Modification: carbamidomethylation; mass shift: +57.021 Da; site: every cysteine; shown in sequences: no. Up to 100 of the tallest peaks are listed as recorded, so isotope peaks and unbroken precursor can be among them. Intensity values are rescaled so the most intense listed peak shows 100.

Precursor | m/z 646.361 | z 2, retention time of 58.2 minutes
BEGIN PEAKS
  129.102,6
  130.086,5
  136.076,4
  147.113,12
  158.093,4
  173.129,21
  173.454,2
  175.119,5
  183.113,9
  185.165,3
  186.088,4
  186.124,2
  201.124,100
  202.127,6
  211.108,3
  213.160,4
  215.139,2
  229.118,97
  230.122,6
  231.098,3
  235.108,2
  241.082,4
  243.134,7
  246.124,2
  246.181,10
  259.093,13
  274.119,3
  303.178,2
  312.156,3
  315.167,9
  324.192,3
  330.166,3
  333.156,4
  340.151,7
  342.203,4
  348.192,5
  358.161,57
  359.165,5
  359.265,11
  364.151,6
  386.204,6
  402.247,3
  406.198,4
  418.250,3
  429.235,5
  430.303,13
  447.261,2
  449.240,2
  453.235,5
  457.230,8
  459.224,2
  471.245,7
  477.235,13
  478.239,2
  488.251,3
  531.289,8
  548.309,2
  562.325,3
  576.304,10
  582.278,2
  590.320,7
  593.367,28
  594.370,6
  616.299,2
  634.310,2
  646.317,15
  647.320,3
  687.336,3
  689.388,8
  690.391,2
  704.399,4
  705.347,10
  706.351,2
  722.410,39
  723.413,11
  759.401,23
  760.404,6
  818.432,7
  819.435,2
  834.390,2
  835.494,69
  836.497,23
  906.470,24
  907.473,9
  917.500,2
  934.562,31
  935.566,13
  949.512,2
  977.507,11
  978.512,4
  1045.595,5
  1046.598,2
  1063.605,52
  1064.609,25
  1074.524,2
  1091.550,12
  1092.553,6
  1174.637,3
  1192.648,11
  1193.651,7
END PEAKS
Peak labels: 129.102 -> y1-H2O, 130.086 -> y1-NH3, 136.076 -> imm Y, 147.113 -> y1, 185.165 -> VL-CO internal, 201.124 -> a2, 202.127 -> a2 isotope, 211.108 -> b2-H2O, 213.160 -> VL internal, 215.139 -> LE-CO internal, 229.118 -> b2, 230.122 -> b2 isotope, 231.098 -> EE-CO internal, 235.108 -> YA internal, 241.082 -> EE-H2O internal, 243.134 -> LE internal, 246.181 -> y2, 259.093 -> EE internal, 324.192 -> EVL-H2O internal, 330.166 -> a3, 340.151 -> b3-H2O, 342.203 -> EVL internal, 348.192 -> YAL internal, 358.161 -> b3, 359.165 -> b3 isotope, 359.265 -> y3, 364.151 -> EYA internal, 406.198 -> LEY internal, 418.250 -> y7++, 429.235 -> a4, 430.303 -> y4, 447.261 -> YALV internal, 457.230 -> b4, 471.245 -> EEVL internal, 477.235 -> LEYA internal, 478.239 -> LEYA internal isotope, 593.367 -> y5, 594.370 -> y5 isotope, 704.399 -> y6-H2O, 722.410 -> y6, 723.413 -> y6 isotope, 835.494 -> y7, 836.497 -> y7 isotope, 934.562 -> y8, 935.566 -> y8 isotope, 1045.595 -> y9-H2O, 1046.598 -> y9-H2O isotope, 1063.605 -> y9, 1064.609 -> y9 isotope, 1174.637 -> y10-H2O, 1192.648 -> y10, 1193.651 -> y10 isotope
ID: VEEVLEYALVK (near certain, 99%)
PTMs: none
Protein match: Lon protease (lon, A0AA86AM78)
Species: Sulfurospirillum multivorans
Observed mass: 1290.707 Da

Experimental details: The study's record names Sulfurospirillum multivorans and Sulfurospirillum cavolei NBRC 109482. Conditions of this sample: material: cells; extract: crude extract, short SDS gel cleanup. Proteins were cut into peptides with trypsin. Setup: Orbitrap Fusion, HCD.